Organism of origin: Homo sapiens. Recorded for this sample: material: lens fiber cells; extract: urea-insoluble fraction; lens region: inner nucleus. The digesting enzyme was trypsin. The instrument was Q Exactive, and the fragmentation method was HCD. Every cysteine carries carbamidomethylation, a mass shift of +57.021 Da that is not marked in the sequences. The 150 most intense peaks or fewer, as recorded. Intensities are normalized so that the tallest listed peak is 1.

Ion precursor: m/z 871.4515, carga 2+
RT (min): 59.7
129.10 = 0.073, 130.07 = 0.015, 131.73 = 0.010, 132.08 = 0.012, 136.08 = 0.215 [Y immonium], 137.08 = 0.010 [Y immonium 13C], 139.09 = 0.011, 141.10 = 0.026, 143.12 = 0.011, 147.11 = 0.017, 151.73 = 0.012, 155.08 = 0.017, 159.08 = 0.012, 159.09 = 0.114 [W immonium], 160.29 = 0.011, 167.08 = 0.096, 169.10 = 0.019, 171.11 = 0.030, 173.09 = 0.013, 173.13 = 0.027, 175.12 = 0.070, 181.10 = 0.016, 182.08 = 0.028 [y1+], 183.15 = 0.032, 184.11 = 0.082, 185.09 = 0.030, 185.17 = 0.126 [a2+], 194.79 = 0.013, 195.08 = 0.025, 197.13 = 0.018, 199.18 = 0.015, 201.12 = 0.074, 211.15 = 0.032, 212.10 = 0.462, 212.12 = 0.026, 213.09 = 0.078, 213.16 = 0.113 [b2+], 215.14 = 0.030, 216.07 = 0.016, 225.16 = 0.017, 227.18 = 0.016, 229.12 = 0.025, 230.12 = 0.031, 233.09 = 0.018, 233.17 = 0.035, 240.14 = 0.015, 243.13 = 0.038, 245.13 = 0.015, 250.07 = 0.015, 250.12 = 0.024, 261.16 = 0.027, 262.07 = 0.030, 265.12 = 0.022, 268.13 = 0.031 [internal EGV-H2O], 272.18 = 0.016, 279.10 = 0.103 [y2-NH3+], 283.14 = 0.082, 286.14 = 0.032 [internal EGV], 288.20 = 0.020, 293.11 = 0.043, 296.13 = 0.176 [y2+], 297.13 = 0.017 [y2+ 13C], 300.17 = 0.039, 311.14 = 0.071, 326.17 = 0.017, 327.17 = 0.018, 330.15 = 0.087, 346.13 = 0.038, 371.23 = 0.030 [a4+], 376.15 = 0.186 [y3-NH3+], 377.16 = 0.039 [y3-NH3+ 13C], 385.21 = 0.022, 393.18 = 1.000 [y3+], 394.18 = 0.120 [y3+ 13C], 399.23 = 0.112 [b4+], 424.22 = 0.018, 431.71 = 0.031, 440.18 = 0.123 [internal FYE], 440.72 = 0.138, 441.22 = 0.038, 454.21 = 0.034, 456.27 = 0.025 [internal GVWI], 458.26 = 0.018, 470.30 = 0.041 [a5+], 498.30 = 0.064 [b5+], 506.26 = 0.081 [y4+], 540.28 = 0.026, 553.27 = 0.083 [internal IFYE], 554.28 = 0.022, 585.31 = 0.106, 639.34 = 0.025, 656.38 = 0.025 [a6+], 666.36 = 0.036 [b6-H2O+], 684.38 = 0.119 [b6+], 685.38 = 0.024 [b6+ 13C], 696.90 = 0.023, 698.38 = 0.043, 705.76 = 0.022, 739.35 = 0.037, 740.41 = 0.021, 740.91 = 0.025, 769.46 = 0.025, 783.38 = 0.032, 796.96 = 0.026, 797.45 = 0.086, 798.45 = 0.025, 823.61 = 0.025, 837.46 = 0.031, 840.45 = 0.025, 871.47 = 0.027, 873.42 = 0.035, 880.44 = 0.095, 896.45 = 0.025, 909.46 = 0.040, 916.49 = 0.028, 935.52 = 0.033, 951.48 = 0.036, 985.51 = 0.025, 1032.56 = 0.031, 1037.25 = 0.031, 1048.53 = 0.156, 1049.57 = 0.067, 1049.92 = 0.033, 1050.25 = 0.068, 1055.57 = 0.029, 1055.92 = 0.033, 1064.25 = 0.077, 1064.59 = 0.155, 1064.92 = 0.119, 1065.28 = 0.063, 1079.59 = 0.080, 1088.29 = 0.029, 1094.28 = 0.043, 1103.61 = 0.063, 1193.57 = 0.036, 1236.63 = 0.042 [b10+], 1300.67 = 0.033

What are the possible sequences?
1. VLEGVWIFYELPNY (99%)

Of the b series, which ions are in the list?
b2, b4, b5, b6 and b10.

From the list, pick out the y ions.
y1, y2, y3 and y4.

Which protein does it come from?
Gamma-crystallin S (CRYGS, P22914), residues 132 to 145.

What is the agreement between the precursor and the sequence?
Calculated m/z 871.4454 implies an error of +7.0 ppm.